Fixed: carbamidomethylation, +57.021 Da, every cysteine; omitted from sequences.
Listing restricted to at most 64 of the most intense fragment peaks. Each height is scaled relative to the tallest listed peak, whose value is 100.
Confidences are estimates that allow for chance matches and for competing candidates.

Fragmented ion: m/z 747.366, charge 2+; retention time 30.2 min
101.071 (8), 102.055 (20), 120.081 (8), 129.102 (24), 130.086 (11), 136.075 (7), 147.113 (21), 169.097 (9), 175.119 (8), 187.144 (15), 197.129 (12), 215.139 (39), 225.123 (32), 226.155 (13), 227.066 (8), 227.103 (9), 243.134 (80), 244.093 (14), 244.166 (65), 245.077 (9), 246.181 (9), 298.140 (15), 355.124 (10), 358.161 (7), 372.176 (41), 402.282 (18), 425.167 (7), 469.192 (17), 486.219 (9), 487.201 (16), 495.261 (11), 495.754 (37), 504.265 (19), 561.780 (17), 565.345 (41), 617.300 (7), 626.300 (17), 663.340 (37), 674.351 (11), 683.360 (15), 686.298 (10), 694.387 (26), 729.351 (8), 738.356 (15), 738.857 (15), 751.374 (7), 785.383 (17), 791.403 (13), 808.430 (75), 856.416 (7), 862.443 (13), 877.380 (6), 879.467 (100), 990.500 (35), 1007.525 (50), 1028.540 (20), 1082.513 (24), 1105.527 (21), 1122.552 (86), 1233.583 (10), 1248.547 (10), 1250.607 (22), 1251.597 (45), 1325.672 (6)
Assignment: (+27.99)-TLEDQANEYRVK
Assignment confidence: leaning
Marked peaks:
mz,ion
101.071,Q immonium
102.055,a1
129.102,y1-H2O
130.086,y1-NH3
136.075,Y immonium
147.113,y1
215.139,a2
225.123,b2-H2O
227.066,int(ED-H2O)
243.134,b2
244.093,int(DQ)
245.077,int(ED)
246.181,y2
358.161,int(LED)
372.176,b3
402.282,y3
469.192,b4-H2O
486.219,int(LEDQ)
487.201,b4
495.261,y8-H2O 2+
495.754,y8-NH3 2+
504.265,y8 2+
561.780,y9 2+
565.345,y4
617.300,y10-H2O 2+
626.300,y10 2+
686.298,b6
694.387,y5
738.356,precursor-H2O 2+
738.857,precursor-NH3 2+
791.403,y6-NH3
808.430,y6
862.443,y7-NH3
879.467,y7
990.500,y8-NH3
1007.525,y8
1105.527,y9-NH3
1122.552,y9
1233.583,y10-H2O
1248.547,b10
1251.597,y10

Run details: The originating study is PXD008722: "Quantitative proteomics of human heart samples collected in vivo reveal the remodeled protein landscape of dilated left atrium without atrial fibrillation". Sample: Homo sapiens. Sample conditions: material: right atrium biopsy; clinical group: mitral valve regurgitation; fraction: 7. Proteolysis: trypsin. The fragmentation method was HCD, and the measurements were made on Q Exactive.